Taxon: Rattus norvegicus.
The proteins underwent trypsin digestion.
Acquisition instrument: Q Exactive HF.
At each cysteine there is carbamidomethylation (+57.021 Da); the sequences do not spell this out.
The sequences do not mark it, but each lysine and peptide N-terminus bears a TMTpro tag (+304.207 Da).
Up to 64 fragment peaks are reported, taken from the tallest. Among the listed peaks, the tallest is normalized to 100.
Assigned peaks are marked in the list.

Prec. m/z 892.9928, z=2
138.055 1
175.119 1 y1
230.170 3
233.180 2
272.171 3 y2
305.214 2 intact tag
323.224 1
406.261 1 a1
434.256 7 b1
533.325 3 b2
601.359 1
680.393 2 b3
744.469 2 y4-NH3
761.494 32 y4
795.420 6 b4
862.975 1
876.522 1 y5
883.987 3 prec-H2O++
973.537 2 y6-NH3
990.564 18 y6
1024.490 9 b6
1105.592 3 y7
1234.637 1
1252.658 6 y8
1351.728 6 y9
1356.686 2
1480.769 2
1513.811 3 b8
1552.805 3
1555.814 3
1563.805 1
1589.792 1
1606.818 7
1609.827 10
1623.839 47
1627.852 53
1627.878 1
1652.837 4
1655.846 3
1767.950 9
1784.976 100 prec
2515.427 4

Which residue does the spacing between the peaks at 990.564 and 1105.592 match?
The step is 115.028; aspartate (D) has residue mass 115.027 and matches it.

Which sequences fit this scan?
EVFDNDGKPR [near certain]